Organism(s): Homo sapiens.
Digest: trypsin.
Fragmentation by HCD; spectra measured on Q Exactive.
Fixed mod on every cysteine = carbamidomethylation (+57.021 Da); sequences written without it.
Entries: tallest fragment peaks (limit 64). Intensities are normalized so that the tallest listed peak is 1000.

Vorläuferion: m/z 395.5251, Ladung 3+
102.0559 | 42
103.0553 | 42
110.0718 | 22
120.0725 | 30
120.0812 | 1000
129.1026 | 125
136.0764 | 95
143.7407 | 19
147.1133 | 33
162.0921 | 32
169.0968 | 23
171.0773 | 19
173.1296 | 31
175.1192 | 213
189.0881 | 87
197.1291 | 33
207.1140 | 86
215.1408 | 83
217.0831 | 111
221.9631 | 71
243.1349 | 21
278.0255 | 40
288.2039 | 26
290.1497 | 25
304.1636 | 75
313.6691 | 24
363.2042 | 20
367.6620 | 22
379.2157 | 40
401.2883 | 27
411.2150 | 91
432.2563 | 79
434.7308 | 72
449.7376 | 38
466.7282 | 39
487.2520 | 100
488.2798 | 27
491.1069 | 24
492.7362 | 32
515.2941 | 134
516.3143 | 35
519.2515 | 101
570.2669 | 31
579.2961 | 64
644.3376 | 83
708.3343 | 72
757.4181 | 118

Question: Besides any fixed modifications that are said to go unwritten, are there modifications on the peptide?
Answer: Yes; oxidation on M6.

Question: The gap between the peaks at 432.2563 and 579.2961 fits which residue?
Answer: That is a gap of 147.0398, so it matches methionine (M) with oxidation (residue mass 147.0354).

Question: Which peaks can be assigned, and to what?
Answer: 102.06 -> immonium E, 120.08 -> immonium F, 175.12 -> y1, 189.09 -> int SE-CO, 207.11 -> a2, 215.14 -> int EL-CO, 217.08 -> int SE, 243.13 -> int EL, 290.15 -> y4++, 304.16 -> y2, 379.22 -> y6-CH4SO++, 411.22 -> y6++, 432.26 -> y3, 466.73 -> y7-H2O++, 487.25 -> y8-CH4SO++, 515.29 -> y4-CH4SO, 519.25 -> y8++, 579.30 -> y4, 644.34 -> y5-CH4SO, 708.33 -> y5, 757.42 -> y6-CH4SO

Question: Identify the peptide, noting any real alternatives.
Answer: FSELEM(ox)KER
How sure: high
Runners-up: n/a

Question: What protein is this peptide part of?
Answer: BCL-6 corepressor (BCOR, Q6W2J9), residues 1023 to 1031.